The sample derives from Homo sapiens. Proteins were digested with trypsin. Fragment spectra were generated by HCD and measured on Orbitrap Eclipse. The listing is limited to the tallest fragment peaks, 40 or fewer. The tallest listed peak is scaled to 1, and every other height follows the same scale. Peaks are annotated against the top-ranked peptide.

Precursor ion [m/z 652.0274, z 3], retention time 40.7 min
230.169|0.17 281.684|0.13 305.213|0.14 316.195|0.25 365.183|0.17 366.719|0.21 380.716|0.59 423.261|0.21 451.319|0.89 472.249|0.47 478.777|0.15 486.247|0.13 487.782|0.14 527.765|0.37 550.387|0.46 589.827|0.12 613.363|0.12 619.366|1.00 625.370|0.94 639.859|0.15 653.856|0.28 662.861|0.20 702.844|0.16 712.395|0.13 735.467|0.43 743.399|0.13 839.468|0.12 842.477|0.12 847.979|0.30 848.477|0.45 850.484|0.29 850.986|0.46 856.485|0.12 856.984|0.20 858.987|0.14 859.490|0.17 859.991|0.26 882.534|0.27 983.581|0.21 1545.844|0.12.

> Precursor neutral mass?
Using (m/z − 1.00728) × 3, the mass is 1953.060 Da.

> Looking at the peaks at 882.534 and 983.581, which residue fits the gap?
Observed 101.047, residue mass 101.048, matched to threonine (T).

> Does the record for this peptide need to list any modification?
Yes, it carries a TMTpro tag on the N-terminus, phosphorylation on S3 and a TMTpro tag on K11.

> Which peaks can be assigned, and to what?
y1 +K(tmtpro) at 451.319, y2 +V at 550.387, y4 +GQ at 735.467, y5 +F at 882.534, y6 +T at 983.581, y8 2+ +EI at 613.363, b2 2+ +(tmtpro)-TR at 281.684, b3 2+ +S(ph) at 365.183, b5 2+ +EI at 486.247, b9 2+ at 702.844, b3-H3PO4 2+ at 316.195, b4-H3PO4 2+ at 380.716, b6-H3PO4 2+ at 487.782, b6-H2O 2+ at 527.765, b8-H3PO4 2+ at 589.827, b9-H3PO4 2+ at 653.856, parent-H3PO4 3+ at 619.366, tag ion at 305.213

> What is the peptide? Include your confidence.
(tmtpro)-TRS(ph)EITFGQVK(tmtpro) (0.95)

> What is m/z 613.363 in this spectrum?
What appears at m/z 613.363 is y8 2+, namely the last 8 residues (EITFGQVK), charge 2+.

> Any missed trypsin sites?
The chain stayed uncut after R2, which makes 1.

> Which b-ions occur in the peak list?
b2, b3, b5 and b9.

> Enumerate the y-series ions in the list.
y1, y2, y4, y5, y6 and y8.